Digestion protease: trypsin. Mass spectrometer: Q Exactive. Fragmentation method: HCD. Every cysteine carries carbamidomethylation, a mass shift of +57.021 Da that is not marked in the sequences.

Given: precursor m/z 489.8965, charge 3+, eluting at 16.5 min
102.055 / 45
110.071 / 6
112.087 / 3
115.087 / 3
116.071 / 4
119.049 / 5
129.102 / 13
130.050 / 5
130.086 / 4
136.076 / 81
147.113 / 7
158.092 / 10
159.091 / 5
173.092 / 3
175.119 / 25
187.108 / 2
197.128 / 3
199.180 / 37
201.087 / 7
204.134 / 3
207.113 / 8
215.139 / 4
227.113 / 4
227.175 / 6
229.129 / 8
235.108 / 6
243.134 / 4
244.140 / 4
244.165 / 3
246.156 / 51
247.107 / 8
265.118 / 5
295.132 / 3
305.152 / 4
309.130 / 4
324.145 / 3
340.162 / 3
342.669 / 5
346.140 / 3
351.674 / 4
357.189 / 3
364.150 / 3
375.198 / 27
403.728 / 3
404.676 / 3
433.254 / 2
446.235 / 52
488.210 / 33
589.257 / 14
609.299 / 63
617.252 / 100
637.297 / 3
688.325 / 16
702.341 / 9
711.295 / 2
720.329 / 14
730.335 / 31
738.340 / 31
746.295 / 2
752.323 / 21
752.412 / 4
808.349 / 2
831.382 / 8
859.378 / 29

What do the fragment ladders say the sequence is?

Neutral precursor mass: 1466.668 Da, from m/z 489.8965 at charge 3+.

In the y series, reading runs from the C-terminus and begins at water plus a proton (19.018):
y1 175.119: +156.101 = R
y2 246.156: +71.037 = A
y3 375.198: +129.042 = tentatively E
y4 446.235: +71.037 = A
y5 609.299: +163.064 = Y
y6 738.340: +129.041 = E
Beyond the last y ion, up to the whole peptide (MH+): 729.33 = an unread stretch

b-ion series, N-terminus onward, starting at 1.007 (a proton):
b2 244.140: +243.133 = tentatively D + K, or R + S, order unknown
b4 488.210: +244.070 = tentatively D + E, or M(+15.99) + P, order unknown
b5 617.252: +129.042 = E
b6 730.335: +113.083 = L/I
b7 859.378: +129.043 = E

These singly charged ions give only part of the sequence: [gap 243.133][gap 244.070]ELEYA[gap 129.042]AR. Read L as L or I.

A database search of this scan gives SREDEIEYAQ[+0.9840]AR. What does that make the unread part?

243.133 Da is SR, whose residues add up to 243.133.
244.070 Da is ED, whose residues add up to 244.070.
129.042 Da is Q[+0.9840], whose residues add up to 129.043.
The peptide's calculated mass is 1466.664 Da.

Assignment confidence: 0.99
Fragment assignments:
175.119  y1 +R
246.156  y2 +A
375.198  y3 +Q[+0.9840]
446.235  y4 +A
609.299  y5 +Y
305.152  y5^2
738.340  y6 +E
244.140  b2 +SR
488.210  b4 +ED
617.252  b5 +E
309.130  b5^2
730.335  b6 +I
859.378  b7 +E
158.092  y1-NH3
229.129  y2-NH3
357.189  y3-H2O
720.329  y6-H2O
227.113  b2-NH3
589.257  a5
702.341  a6
831.382  a7
173.092  int AQ[+0.9840]-CO
201.087  int AQ[+0.9840]
207.113  int YA-CO
215.139  int EI-CO
235.108  int YA
243.134  int EI
346.140  int EYA-H2O
364.150  int EYA
102.055  imm E
112.087  imm R-NH3
136.076  imm Y